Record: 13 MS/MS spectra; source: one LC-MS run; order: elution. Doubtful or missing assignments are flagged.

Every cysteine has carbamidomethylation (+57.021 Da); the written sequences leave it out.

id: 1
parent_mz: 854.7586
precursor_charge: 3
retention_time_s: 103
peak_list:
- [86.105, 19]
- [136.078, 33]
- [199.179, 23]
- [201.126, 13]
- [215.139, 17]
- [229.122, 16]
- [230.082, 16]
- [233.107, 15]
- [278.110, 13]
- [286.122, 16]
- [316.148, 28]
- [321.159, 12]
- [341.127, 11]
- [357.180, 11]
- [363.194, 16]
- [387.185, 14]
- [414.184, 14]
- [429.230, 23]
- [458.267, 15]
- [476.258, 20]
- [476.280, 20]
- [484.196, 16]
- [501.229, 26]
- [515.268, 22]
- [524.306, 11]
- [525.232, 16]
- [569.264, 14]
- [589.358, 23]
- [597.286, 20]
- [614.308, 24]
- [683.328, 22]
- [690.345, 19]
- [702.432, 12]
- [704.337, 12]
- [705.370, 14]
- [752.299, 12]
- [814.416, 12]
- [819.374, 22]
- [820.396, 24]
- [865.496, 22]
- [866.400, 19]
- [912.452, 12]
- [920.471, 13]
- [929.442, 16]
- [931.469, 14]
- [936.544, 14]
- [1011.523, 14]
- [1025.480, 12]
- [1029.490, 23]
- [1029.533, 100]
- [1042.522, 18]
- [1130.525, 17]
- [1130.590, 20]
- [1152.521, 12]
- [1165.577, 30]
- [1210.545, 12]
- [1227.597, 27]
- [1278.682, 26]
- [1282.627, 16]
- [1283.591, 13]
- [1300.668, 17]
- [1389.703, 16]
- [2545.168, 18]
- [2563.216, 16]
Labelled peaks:
136.078 Imm-Y
316.148 SID internal
387.185 b4
429.230 ISID internal
484.196 b5-NH3
501.229 b5
515.268 y9++
597.286 b6-NH3
614.308 b6
683.328 b7-H2O
704.337 y12++
814.416 b8
819.374 y7
866.400 y15-NH3++
929.442 b9
931.469 y16++
1011.523 y9-H2O
1029.533 y9
1042.522 b10
1130.590 y10
1227.597 y11-NH3
1300.668 b12-H2O
Proposed sequence: SGIENISIDLIYNTPLDNENSLK (firm, 99%)

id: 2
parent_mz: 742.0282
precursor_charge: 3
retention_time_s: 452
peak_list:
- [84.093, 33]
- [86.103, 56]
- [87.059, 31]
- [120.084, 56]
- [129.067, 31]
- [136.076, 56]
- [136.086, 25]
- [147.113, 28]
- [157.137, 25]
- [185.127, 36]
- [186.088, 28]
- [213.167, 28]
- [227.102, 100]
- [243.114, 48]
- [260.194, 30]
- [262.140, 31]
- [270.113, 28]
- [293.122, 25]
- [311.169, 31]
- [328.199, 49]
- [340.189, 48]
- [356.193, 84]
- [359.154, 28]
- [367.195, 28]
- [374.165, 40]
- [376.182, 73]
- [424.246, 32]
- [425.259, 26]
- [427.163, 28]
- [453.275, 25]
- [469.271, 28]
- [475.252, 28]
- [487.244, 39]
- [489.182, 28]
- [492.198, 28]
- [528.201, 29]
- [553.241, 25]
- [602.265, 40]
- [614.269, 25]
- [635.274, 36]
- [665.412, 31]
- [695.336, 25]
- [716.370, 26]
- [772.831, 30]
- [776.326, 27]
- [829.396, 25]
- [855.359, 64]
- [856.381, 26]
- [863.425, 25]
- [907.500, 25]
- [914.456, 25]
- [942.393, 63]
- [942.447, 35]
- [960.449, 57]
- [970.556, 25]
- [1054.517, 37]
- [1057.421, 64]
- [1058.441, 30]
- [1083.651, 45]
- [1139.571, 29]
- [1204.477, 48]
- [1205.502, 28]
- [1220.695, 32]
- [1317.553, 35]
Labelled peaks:
129.067 b2
136.076 Imm-Y
147.113 y1
262.140 y2
328.199 a4
356.193 b4
359.154 y3-NH3
376.182 y3
469.271 b5
475.252 y4
635.274 y5
855.359 y7
942.393 y8
1057.421 y9
1204.477 y10
1317.553 y11
Proposed sequence: GANLIVLPELFDSGYCVNDK (firm, 99%)

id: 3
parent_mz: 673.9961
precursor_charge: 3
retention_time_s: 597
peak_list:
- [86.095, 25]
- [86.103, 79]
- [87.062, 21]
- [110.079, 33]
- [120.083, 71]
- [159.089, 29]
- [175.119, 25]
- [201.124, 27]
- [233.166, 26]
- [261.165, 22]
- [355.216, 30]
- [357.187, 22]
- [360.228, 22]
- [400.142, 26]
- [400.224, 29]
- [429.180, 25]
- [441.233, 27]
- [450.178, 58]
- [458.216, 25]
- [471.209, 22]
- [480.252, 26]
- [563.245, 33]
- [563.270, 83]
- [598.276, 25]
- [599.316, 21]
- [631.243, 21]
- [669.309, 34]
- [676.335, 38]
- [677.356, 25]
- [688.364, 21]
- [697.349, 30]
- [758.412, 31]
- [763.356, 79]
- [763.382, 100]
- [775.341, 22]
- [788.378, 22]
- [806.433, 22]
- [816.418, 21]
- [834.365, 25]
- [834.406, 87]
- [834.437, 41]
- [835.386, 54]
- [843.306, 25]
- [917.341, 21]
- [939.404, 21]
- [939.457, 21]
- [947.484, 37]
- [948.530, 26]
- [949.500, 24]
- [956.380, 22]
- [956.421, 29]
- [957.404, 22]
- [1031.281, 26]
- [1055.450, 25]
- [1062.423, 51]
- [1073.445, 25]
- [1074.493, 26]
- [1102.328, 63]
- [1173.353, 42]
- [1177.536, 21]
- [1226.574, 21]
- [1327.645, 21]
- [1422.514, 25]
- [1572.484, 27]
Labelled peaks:
86.095 Imm-L/I
175.119 y1
450.178 y3
563.270 y4
598.276 b7
669.309 b8
676.335 y5
763.382 y6
788.378 y15-NH3++
816.418 y7-H2O
834.406 y7
947.484 y8
956.421 b11-H2O
Proposed sequence: DGPSAGIAM[Oxidation]ASVIASILCDR (good, 90%)

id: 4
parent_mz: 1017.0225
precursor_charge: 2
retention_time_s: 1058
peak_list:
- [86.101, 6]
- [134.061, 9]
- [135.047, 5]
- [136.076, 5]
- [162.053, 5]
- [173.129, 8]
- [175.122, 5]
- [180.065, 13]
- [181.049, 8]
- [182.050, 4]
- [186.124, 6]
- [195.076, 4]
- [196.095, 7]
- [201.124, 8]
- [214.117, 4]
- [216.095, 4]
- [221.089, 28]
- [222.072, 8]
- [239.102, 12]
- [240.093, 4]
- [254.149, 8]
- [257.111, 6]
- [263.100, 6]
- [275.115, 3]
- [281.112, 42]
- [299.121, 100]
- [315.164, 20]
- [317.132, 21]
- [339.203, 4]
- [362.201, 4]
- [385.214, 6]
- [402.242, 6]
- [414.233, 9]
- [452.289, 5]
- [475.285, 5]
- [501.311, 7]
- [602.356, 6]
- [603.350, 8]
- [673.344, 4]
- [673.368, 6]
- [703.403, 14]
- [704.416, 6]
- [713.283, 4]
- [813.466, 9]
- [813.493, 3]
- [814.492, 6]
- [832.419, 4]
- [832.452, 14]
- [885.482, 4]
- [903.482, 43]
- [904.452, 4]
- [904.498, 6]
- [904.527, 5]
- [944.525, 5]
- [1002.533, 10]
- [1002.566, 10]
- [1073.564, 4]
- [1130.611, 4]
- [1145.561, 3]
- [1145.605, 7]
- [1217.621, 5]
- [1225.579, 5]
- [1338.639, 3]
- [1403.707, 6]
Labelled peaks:
254.149 b3-H2O
362.201 y3
475.285 y4
603.350 y5
813.493 y7
944.525 y8
1073.564 y9
Proposed sequence: GTIFLDEIAEMPLQLQSK (tentative, 45%) or GTIFLDEIAEMPIQLQSK (tentative, 45%)
The sequence fits with Ile and with Leu.

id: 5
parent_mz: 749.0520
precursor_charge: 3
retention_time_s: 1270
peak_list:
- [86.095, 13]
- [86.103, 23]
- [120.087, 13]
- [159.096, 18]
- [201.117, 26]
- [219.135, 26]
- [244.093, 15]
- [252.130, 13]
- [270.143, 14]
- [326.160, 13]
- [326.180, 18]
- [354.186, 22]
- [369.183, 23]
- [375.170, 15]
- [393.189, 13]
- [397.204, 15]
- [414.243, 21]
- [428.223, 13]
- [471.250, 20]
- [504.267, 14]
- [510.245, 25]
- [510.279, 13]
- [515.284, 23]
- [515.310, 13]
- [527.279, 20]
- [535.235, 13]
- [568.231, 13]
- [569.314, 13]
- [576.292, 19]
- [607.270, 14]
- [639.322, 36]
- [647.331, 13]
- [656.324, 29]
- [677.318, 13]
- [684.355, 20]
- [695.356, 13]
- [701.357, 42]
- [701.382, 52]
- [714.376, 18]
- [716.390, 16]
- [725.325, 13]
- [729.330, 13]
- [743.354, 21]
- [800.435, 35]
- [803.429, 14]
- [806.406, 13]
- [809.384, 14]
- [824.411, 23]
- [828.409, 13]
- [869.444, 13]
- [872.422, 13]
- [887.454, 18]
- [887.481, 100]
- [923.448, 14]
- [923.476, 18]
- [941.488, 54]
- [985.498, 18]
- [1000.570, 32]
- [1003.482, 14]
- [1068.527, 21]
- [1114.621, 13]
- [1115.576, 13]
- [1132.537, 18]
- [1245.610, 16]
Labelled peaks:
86.095 Imm-L/I
270.143 TAP internal
326.180 y3-NH3
414.243 y4
515.284 y5
684.355 b6
701.382 y6
714.376 b13-H2O++
800.435 y7
887.481 y8
985.498 b9
1000.570 y9
1132.537 b10
1245.610 b11
Proposed sequence: LPSKEELMGM[Oxidation]LLSVWTAPAR (fair, 80%) or LPSKEELM[Oxidation]GMLLSVWTAPAR (speculative, 10%)
The doubt is over which residue is modified.

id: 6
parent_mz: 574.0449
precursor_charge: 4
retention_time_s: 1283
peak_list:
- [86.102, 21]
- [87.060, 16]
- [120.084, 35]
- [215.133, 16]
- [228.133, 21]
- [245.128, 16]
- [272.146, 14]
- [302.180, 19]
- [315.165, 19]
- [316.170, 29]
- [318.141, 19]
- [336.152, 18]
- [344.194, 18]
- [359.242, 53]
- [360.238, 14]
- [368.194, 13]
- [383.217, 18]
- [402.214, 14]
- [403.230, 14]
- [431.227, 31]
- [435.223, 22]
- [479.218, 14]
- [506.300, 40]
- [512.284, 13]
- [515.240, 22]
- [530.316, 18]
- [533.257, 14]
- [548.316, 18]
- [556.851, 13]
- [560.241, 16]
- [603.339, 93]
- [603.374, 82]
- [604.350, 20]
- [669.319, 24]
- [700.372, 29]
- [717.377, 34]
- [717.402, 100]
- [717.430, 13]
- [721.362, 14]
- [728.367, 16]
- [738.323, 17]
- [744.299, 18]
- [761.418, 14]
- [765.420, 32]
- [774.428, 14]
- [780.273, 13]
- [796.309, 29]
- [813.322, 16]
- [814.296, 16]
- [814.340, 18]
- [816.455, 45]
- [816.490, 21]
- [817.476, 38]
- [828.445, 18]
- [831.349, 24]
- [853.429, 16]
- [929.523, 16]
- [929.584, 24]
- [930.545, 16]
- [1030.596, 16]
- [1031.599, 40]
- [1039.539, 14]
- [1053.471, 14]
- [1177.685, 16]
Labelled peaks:
228.133 b2
302.180 y5++
315.165 b3
318.141 SFT-H2O internal
336.152 SFT internal
359.242 y3
368.194 b4-H2O
435.223 VSFT internal
506.300 y4
515.240 b5
700.372 y6-NH3
717.402 y6
744.299 b7
813.322 b8-H2O
816.455 y7
831.349 b8
1030.596 y9
1177.685 y10
Proposed sequence: LNSAEDNSVVSFTLVNPFALR (firm, 99%)

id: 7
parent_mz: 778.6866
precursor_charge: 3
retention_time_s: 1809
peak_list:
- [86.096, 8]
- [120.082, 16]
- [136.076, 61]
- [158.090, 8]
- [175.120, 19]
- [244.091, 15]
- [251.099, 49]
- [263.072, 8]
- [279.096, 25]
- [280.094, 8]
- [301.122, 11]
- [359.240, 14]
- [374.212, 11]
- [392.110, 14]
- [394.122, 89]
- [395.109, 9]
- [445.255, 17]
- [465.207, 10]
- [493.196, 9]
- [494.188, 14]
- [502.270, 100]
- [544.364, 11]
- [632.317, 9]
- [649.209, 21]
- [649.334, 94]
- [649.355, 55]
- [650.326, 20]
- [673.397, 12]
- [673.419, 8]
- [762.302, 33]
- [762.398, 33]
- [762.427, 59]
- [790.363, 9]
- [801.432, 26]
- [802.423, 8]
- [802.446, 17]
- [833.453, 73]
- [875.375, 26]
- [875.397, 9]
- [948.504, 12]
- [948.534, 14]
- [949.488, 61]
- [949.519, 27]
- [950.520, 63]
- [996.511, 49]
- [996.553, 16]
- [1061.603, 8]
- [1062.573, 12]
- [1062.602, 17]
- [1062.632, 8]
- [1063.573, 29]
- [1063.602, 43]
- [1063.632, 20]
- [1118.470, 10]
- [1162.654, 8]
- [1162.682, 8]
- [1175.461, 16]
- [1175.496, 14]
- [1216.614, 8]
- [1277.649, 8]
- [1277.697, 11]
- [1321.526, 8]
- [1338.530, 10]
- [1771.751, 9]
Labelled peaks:
86.096 Imm-L/I
120.082 Imm-F
136.076 Imm-Y
158.090 y1-NH3
175.120 y1
244.091 NE internal
263.072 b2
374.212 y4
392.110 b3
445.255 y5
502.270 y6
632.317 y7-NH3
649.209 b5
649.334 y7
762.302 b6
762.427 y8
833.453 y9
875.375 b7
996.511 y10
1118.470 b9
1175.496 b10
1216.614 y12
1321.526 b11-NH3
1338.530 b11
Proposed sequence: M[Oxidation]DEQELINEGYYAIFGAAGAR (firm, 99%)

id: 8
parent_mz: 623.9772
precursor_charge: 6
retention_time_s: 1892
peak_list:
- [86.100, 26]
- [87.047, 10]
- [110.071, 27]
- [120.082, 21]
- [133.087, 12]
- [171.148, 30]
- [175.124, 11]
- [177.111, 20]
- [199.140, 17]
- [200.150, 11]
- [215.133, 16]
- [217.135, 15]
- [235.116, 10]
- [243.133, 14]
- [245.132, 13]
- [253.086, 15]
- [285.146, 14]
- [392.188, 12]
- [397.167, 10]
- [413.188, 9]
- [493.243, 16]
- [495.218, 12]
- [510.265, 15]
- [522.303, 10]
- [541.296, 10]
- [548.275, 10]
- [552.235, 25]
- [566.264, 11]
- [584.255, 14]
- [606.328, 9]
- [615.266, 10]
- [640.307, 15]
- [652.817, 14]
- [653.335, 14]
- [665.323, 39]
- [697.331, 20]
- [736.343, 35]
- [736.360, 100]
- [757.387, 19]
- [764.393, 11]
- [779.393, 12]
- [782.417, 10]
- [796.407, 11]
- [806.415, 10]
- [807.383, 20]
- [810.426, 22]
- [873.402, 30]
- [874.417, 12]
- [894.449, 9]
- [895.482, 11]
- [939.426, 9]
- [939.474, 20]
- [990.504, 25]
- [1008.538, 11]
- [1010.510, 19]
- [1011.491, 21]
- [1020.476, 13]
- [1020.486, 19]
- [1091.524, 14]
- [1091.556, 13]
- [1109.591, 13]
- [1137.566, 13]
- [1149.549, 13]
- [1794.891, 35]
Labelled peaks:
110.071 Imm-H
120.082 Imm-F
171.148 a2
199.140 b2
493.243 y4-NH3
495.218 LEDH internal
510.265 y4
566.264 y9-NH3++
652.817 y11++
736.360 y6
779.393 b21+++
895.482 b9
1020.486 y8
1794.891 y15
Proposed sequence: VVGFGANHLIEAIELEDHPFFVGVQFHPEFTSR (good, 90%)

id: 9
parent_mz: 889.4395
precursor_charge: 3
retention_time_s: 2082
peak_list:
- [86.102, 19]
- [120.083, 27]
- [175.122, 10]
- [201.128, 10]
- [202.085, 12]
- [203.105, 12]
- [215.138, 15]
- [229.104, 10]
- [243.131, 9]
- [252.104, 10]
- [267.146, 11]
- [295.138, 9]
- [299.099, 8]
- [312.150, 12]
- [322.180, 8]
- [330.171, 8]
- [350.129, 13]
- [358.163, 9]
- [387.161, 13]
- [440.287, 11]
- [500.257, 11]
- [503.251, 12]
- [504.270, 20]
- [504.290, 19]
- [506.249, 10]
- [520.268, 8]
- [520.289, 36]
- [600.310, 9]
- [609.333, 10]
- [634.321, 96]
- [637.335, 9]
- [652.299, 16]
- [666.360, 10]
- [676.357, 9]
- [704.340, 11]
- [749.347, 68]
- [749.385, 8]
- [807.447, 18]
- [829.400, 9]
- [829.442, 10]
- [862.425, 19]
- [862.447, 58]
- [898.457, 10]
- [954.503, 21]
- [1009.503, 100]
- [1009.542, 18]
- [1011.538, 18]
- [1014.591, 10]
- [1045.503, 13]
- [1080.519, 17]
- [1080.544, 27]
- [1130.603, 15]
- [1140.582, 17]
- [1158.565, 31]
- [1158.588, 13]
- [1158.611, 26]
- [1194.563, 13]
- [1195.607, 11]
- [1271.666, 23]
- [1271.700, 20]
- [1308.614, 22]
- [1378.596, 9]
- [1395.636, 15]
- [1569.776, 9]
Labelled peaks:
120.083 Imm-F
175.122 y1
215.138 a2
243.131 b2
312.150 b3-H2O
330.171 b3
387.161 SNNA internal
503.251 y4-NH3
520.289 y4
609.333 a6
634.321 y5
637.335 b6
749.347 y6
807.447 b8
862.447 y7
954.503 b9
1009.503 y8
1011.538 b10
1080.544 y9
1130.603 a11
1140.582 b11-H2O
1158.588 b11
1271.666 b12
1308.614 y11
1569.776 b15-NH3
Proposed sequence: IESLGHGLFGFISNNAFLDNPTFR (firm, 99%)

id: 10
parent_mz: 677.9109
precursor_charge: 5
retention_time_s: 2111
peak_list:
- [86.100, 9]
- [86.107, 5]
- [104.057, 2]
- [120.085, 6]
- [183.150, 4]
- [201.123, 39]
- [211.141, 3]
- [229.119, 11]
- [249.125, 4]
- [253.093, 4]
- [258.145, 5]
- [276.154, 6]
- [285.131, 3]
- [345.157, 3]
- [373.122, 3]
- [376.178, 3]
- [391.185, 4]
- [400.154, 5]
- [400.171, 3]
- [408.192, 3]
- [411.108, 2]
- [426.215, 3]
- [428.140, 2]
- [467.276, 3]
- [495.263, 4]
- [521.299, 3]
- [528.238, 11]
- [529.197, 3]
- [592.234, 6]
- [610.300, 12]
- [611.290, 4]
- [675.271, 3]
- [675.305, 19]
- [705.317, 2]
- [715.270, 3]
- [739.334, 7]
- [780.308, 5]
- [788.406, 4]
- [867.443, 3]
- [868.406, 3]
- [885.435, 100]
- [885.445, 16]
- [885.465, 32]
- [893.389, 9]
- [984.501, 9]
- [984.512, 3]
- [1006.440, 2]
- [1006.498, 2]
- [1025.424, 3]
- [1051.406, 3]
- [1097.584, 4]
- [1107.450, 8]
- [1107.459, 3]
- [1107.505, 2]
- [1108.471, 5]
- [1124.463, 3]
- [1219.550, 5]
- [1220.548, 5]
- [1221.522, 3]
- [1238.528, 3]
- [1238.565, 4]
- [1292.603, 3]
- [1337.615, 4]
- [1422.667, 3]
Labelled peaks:
201.123 a2
229.119 b2
258.145 y2-H2O
276.154 y2
345.157 CAI internal
391.185 y3
528.238 y4
610.300 PIFHD internal
675.305 y5
705.317 b6
739.334 PIFHDE internal
788.406 y6
867.443 y7-H2O
868.406 y7-NH3
885.445 y7
984.512 y8
1051.406 b9
1097.584 y9
1221.522 b11
Proposed sequence: DIFTNNDCAIGNVHPCDIMTLVPIFHDEK (good, 90%)

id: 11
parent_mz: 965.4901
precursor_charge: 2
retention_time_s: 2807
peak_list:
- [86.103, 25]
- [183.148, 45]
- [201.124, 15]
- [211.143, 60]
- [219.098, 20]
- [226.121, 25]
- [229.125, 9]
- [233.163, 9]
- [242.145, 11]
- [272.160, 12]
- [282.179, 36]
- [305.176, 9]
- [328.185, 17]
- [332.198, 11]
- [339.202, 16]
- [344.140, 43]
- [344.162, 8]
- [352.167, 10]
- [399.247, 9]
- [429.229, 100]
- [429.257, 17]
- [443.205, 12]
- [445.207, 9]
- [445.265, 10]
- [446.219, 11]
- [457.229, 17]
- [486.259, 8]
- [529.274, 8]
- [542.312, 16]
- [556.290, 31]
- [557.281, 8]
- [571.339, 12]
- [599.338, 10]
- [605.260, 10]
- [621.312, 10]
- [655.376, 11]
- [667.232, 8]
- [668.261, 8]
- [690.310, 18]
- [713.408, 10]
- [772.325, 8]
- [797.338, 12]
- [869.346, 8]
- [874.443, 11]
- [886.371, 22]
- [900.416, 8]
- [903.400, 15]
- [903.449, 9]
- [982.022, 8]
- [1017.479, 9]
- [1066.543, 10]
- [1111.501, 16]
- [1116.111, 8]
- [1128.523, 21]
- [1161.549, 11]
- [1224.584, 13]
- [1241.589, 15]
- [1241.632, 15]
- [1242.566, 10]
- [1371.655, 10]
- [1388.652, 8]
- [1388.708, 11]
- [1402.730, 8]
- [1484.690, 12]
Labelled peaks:
219.098 y2
282.179 PIA internal
332.198 b3
339.202 PQI internal
429.229 y4
542.312 y5
1111.501 b10-NH3
1128.523 b10
1224.584 b11-NH3
1241.632 b11
1371.655 y12
1388.708 b12
Proposed sequence: LAFLNDDNPQIFIPIAE (good, 90%)

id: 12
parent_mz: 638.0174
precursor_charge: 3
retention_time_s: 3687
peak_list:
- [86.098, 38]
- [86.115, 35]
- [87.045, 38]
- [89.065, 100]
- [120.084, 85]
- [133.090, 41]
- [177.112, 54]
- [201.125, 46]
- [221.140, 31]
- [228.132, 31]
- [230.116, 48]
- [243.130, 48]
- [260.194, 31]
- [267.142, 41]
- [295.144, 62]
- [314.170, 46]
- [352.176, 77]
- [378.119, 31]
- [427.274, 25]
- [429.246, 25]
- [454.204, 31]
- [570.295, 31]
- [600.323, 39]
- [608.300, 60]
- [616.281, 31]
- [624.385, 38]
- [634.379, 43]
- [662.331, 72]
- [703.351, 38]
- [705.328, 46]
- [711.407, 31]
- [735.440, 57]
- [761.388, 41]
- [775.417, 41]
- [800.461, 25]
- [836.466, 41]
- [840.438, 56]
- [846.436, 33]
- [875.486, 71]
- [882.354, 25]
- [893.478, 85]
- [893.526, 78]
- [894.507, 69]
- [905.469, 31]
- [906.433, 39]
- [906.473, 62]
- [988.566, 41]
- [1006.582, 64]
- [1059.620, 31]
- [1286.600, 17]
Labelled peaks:
86.098 Imm-L/I
260.194 y2
295.144 b2
314.170 LEA internal
608.300 b5
735.440 y6
800.461 y15-H2O++
875.486 y8-H2O
893.526 y8
906.473 b8
988.566 y9-H2O
1006.582 y9
1059.620 y10-H2O
Proposed sequence: FFLEALNALGTTQFVLK (good, 90%)

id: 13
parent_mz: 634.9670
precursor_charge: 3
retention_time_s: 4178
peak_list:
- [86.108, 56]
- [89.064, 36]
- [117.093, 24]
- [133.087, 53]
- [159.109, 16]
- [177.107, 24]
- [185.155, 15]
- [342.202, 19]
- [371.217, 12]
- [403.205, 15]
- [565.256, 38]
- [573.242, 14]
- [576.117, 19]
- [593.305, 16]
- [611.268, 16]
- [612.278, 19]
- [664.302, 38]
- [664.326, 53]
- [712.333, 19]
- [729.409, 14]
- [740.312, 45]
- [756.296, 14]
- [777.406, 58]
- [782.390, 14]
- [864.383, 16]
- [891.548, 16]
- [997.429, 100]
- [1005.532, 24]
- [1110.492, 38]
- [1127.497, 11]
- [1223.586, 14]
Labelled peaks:
565.256 y5
664.326 y6
777.406 y7
1005.532 y9
Proposed sequence: HM[Oxidation]GWVEAADLIVSAMEK (good, 85%)

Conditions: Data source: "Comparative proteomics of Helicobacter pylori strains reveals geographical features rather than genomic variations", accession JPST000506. Sample details: organism: Helicobacter pylori. Digest: trypsin.